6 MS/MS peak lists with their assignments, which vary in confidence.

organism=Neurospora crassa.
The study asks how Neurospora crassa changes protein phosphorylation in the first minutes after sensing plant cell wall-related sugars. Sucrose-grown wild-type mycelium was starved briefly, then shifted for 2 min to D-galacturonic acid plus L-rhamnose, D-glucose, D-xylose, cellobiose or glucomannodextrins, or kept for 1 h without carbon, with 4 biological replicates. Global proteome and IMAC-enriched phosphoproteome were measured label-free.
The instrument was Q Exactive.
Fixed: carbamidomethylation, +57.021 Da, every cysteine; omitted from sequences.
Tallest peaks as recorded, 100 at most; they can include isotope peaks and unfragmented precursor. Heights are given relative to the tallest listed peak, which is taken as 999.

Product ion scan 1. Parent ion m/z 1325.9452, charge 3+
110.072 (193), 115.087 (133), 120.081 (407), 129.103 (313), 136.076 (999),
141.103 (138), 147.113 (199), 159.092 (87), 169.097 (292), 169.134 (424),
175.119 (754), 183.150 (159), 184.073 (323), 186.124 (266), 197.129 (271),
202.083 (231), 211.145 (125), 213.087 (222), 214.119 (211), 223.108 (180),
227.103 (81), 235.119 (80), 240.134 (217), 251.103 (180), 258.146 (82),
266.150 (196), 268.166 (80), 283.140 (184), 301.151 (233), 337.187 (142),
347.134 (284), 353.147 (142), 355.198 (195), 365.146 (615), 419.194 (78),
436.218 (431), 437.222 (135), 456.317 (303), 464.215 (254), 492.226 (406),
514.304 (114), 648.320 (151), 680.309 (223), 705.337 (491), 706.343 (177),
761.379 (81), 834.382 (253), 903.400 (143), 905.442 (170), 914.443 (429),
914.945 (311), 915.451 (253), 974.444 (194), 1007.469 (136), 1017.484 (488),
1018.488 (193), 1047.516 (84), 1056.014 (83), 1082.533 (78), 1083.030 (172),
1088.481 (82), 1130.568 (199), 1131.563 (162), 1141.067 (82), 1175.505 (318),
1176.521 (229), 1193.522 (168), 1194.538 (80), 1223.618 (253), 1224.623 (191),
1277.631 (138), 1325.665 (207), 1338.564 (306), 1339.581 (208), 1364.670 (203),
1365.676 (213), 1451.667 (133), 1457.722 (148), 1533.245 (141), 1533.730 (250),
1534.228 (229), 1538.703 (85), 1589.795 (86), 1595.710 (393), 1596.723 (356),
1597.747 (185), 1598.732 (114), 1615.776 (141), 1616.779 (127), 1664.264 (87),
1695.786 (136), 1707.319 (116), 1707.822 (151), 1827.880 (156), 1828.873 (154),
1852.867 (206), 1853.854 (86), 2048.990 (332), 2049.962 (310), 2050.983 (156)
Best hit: not identified

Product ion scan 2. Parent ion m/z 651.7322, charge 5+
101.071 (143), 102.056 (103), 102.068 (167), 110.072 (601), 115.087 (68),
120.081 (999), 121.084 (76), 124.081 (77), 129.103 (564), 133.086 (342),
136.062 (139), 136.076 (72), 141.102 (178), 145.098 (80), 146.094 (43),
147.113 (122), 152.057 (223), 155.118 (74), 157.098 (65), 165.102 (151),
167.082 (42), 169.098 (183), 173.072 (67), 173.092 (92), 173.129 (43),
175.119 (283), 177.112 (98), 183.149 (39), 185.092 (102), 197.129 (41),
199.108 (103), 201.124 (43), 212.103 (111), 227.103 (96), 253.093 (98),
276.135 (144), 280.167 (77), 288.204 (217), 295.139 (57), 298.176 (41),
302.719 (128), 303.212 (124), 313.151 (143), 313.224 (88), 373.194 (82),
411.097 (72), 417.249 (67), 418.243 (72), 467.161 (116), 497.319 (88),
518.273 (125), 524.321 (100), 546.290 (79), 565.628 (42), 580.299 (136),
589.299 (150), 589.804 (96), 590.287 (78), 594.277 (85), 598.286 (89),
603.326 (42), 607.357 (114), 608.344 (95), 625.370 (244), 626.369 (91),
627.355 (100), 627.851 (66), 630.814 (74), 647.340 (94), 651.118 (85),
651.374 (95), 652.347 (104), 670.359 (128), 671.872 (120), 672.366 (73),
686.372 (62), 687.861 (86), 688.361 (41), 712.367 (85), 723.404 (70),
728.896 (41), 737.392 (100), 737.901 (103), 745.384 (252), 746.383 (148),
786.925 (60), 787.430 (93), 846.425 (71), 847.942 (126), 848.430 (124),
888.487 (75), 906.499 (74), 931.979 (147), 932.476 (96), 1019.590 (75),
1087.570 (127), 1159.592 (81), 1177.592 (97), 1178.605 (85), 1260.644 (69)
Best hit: KLAPNTPPSLFQPAPSHIT(ph)PPHTPTEDRK
Certainty: 0.98
Matched peaks:
120.081  F immonium
110.072  H immonium
129.103  y1-H2O
745.384  y6
625.370  b6
589.299  y10^2+
746.383  y6 13C
931.979  y17-H3PO4^2+
101.071  Q immonium
313.151  int(PNT)
580.299  y10-H2O^2+
670.359  int(PPSLFQ)
1087.570  b21-H3PO4^2+
847.942  y15-H3PO4^2+
848.430  y15-H3PO4^2+ 13C
303.212  y2
147.113  y1
607.357  b6-H2O
102.056  E immonium
524.321  b5
1177.592  y10
932.476  y17-H3PO4^2+ 13C
589.804  y10^2+ 13C
608.344  b6-NH3
626.369  b6 13C
598.286  y15^3+
313.224  b3
687.861  b13-NH3^2+
1178.605  y10 13C
373.194  y6^2+
1159.592  y10-H2O
280.167  int(PSL-H2O)
121.084  F immonium 13C
1019.590  b10
888.487  b9-H2O
630.814  y11-H3PO4^2+
906.499  b9
418.243  y3
846.425  y7
723.404  b14-NH3^2+
1260.644  y11-H3PO4
295.139  int(PNT-H2O)
603.326  int(PAPSHI)
298.176  int(PSL)
197.129  b4-NH3^2+
688.361  b13-NH3^2+ 13C

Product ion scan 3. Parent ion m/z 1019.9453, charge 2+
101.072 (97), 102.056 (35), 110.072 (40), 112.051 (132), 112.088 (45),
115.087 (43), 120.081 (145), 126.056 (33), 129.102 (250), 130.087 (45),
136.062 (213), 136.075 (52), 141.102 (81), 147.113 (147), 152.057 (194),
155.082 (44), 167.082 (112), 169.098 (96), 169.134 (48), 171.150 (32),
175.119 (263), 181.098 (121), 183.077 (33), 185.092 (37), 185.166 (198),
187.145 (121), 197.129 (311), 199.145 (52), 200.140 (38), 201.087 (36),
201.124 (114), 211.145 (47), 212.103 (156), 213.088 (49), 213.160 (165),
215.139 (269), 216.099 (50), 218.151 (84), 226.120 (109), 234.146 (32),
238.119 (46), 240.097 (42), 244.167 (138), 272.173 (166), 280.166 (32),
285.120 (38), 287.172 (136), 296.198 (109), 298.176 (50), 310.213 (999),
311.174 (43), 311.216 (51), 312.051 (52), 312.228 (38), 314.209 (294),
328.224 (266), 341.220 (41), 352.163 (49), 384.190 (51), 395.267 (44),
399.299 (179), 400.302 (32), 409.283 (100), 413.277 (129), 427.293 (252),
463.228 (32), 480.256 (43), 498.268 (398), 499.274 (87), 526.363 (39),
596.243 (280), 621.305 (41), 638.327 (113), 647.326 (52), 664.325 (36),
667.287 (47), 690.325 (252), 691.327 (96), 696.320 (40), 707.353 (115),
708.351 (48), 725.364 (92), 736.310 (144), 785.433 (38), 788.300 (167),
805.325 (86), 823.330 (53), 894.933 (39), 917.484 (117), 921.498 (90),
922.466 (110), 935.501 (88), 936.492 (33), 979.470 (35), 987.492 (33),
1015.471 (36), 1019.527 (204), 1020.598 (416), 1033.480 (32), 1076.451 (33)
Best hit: LTLVVTNS(ph)PLSS(ph)APNS(ph)AK
Certainty: 0.45
Not ruled out: LTLVVTNS(ph)PLS(ph)SAPNS(ph)AK (0.20); LTLVVT(ph)NSPLSS(ph)APNS(ph)AK (0.15); LTLVVT(ph)NSPLS(ph)SAPNS(ph)AK (0.05)
Matched peaks for the leading candidate:
310.213  b3-H2O
498.268  y5-H3PO4
197.129  b2-H2O
314.209  int(TLV)
596.243  y5
215.139  b2
328.224  b3
427.293  b4
129.102  y1-H2O
399.299  a4
147.113  y1
736.310  y7-H3PO4
287.172  y3-H3PO4
413.277  int(TLVV)
187.145  a2
201.124  y2-NH3
296.198  int(TLV-H2O)
409.283  b4-H2O
499.274  y5-H3PO4 13C
218.151  y2
823.330  y8-H3PO4
311.216  b3-H2O 13C
298.176  int(PLS)
667.287  y6
130.087  y1-NH3
526.363  b5
312.228  int(LVV)
200.140  y2-H2O
987.492  b9-H2O
280.166  int(PLS-H2O)
400.302  a4 13C
1033.480  y10-H3PO4

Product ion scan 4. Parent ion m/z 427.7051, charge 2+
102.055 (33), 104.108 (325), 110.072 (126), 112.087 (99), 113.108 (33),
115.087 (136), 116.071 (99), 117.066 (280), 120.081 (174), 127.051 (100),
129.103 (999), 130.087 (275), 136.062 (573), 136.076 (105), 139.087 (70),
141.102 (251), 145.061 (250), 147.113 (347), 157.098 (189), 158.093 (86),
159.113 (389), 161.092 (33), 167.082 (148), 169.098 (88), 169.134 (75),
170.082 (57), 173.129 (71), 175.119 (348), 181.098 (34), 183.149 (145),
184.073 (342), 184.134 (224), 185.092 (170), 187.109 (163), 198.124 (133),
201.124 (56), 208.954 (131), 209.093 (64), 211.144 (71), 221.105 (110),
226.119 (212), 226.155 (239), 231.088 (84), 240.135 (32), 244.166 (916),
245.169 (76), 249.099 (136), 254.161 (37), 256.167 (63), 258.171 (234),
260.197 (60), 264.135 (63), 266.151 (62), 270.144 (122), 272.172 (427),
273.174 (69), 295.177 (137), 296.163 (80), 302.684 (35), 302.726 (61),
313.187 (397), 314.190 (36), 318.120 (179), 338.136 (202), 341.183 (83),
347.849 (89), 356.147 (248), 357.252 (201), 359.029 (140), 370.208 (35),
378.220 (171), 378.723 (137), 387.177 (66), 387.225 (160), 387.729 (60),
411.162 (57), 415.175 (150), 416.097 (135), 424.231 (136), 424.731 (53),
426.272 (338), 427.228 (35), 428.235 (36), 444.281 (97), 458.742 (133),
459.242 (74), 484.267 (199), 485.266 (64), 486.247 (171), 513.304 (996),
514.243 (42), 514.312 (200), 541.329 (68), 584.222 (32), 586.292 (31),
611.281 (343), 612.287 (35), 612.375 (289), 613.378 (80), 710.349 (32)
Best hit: DKS(ph)SIPK
Certainty: 0.95
Matched peaks:
129.103  y1-H2O
513.304  y5-H3PO4
244.166  y2
147.113  y1
611.281  y5
426.272  y4-H2O
130.087  y1-NH3
226.155  y2-H2O
226.119  b2-H2O
357.252  y3
514.312  y5-H3PO4 13C
444.281  y4
245.169  y2 13C
612.287  y5 13C

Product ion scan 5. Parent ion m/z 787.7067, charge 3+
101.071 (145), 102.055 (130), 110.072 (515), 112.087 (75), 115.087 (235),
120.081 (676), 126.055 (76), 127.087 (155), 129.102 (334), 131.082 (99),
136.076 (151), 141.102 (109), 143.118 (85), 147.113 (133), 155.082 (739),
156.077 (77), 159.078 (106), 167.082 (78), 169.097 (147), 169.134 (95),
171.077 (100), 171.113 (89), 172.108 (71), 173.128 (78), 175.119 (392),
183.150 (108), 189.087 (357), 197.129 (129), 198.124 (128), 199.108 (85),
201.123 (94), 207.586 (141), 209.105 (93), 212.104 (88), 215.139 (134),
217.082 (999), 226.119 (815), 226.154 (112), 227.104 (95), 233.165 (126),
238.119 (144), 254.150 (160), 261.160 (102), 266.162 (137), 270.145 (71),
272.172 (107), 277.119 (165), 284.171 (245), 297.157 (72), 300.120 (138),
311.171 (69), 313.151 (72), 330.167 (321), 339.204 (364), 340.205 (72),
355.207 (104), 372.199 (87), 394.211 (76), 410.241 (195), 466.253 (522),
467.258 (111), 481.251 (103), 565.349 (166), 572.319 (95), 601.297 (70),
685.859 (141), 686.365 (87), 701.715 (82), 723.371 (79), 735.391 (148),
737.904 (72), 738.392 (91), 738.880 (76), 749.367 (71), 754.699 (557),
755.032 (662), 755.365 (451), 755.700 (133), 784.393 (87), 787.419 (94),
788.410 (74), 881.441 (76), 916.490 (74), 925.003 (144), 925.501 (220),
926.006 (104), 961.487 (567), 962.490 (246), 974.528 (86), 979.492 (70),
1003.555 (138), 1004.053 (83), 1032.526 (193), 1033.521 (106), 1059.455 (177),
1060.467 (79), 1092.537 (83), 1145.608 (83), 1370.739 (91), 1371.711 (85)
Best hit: SELFESTVPQIAPESLS(ph)PGHR
Certainty: 0.85
Not ruled out: SELFESTVPQIAPES(ph)LSPGHR (0.15)
Matched peaks for the leading candidate:
217.082  b2
120.081  F immonium
961.487  y9-H3PO4
466.253  y4
110.072  H immonium
175.119  y1
339.204  int(PQI)
189.087  a2
330.167  b3
962.490  y9-H3PO4 13C
410.241  int(PQIA)
1032.526  y10-H3PO4
1059.455  y9
735.391  y7-H3PO4
101.071  Q immonium
685.859  y13-H3PO4^2+
102.055  E immonium
467.258  y4 13C
1033.521  y10-H3PO4 13C
481.251  y9-H3PO4^2+
686.365  y13-H3PO4^2+ 13C
784.393  y14^2+
1145.608  y11-H3PO4
1060.467  y9 13C
112.087  R-NH3 immonium
340.205  int(PQI) 13C

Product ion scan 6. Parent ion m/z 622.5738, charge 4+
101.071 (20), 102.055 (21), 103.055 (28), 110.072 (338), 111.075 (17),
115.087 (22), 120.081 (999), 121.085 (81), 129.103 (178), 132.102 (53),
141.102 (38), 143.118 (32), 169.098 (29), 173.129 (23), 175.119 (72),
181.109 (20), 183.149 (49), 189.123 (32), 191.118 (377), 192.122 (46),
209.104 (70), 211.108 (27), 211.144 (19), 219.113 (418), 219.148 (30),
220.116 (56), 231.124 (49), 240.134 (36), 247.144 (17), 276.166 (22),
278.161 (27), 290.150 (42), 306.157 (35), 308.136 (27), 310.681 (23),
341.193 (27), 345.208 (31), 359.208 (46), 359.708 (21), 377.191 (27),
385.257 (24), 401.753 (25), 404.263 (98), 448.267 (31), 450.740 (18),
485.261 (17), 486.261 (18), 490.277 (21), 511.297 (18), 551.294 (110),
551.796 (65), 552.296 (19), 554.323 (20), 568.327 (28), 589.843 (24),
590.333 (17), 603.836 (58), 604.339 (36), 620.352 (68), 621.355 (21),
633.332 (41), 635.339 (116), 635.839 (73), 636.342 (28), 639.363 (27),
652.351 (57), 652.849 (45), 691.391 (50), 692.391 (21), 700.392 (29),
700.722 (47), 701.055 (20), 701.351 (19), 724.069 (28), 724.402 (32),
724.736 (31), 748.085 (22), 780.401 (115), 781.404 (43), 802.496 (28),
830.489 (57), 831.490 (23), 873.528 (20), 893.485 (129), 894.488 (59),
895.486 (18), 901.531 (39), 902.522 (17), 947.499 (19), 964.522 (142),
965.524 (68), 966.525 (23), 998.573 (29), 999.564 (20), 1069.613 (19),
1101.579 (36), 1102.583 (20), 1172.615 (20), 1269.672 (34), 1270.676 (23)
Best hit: no confident match